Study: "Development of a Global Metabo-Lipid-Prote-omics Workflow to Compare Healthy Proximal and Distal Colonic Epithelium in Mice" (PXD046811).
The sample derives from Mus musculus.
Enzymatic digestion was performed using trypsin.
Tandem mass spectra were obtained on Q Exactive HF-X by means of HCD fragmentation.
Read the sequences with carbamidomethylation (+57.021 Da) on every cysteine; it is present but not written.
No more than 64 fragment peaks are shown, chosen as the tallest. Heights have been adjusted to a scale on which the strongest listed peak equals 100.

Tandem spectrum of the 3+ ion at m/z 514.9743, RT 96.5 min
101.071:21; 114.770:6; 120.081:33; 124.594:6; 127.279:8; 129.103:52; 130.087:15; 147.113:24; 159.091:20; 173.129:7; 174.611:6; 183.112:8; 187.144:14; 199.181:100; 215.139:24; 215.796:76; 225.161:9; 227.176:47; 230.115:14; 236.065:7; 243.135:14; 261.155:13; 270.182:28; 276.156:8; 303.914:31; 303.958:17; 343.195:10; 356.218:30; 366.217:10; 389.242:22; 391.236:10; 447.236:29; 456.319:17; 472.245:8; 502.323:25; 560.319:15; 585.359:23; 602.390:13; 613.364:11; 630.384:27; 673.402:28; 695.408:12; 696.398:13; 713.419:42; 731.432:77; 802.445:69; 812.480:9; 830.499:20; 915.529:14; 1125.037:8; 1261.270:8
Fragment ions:
mz,ion
147.11,y1 +K
276.16,y2 +E
389.24,y3 +L
502.32,y4 +L
630.38,y5 +Q
731.43,y6 +T
366.22,y6^2+
830.50,y7 +V
456.32,b4
585.36,b5 +E
713.42,b6 +Q
812.48,b7 +V
129.10,y1-18
130.09,y1-17
613.36,y5-17
225.16,b2-17
695.41,b6-18
696.40,b6-17
343.20,internal TQL
101.07,imm. Q
What it could be: {"KITLEQVTQLLEK": "99%"}
Calculated monoisotopic mass: 1541.9029 Da
Bond coverage: 9 of 12
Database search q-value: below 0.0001
Source protein: Epiplakin (Eppk1, Q8R0W0)
Residues: 866-878
Species: Mus musculus
Neutral mass: 1541.901 Da
Stretches of unproven order: K1-L4
Looks chimeric with: LLELLWNK, charge 2, m/z 514.81; its peaks: b2 227.18, y2 261.16, b3 356.22, y3 447.24, y4 560.32, y5 673.40, y6 802.45, y7 915.53